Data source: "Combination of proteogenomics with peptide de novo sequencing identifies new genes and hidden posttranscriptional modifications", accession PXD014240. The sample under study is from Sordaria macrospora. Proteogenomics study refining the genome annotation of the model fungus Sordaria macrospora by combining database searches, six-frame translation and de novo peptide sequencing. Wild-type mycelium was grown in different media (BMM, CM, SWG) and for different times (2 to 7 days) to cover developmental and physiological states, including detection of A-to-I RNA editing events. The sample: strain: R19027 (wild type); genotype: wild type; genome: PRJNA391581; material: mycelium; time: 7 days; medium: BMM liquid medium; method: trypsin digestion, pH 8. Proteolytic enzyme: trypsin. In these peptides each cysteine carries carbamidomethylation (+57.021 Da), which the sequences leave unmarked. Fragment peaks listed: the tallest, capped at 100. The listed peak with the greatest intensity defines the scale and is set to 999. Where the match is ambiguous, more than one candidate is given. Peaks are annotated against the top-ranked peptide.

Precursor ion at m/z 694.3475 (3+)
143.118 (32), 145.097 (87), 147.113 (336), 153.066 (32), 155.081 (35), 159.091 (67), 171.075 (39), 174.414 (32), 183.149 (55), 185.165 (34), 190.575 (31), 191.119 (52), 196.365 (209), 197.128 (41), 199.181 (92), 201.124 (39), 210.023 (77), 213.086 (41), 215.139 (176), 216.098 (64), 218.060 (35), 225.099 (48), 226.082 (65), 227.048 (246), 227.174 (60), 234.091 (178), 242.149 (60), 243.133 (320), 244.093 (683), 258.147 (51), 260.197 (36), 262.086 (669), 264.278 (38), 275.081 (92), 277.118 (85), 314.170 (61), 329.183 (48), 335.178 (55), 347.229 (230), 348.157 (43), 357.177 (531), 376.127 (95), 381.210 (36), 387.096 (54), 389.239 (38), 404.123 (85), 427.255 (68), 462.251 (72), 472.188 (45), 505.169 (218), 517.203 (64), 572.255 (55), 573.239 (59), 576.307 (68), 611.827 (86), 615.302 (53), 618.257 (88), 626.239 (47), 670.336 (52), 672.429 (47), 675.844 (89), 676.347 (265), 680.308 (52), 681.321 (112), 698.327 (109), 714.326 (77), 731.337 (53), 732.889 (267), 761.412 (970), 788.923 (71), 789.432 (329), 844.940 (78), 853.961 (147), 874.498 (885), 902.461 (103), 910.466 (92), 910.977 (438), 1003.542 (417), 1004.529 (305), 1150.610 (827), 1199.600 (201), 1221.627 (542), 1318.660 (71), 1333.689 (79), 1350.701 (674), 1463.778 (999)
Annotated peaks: 147.113 [y1] | 260.197 [y2] | 347.229 [y3] | 462.251 [y4] | 761.412 [y7] | 381.210 [y7(2+)] | 874.498 [y8] | 1003.542 [y9] | 1150.610 [y10] | 1221.627 [y11] | 1350.701 [y12] | 675.844 [y12(2+)] | 1463.778 [y13] | 788.923 [y14(2+)] | 910.466 [y16(2+)] | 262.086 [b2] | 376.127 [b3] | 505.169 [b4] | 618.257 [b5] | 731.337 [b6] | 844.940 [y15-NH3(2+)] | 234.091 [a2] | 199.181 [internal II-CO] | 201.124 [internal SL] | 215.139 [internal EI-CO] | 216.098 [internal NE-CO] | 226.082 [internal NE-H2O] | 227.174 [internal II] | 243.133 [internal EI] | 244.093 [internal NE] | 275.081 [internal CN] | 277.118 [internal FE] | 314.170 [internal IEA] | 348.157 [internal EAF] | 357.177 [internal NEI] | 404.123 [internal CNE] | 427.255 [internal IIEA] | 517.203 [internal CNEI]
Peptide: TCNEIIEAFELGNKDSLK
How sure: confident, 99%
Mods: only the fixed ones | Error: +2.9 ppm | Intensity explained: 69% | Backbone bonds with an ion: 14 of 17 | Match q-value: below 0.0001 | From protein: Alpha-mannosidase (SMACR_00353, A0A8S8ZHH8) | Neutral mass: 2080.021 Da | Order not shown by the fragments: T1-C2, G12-K14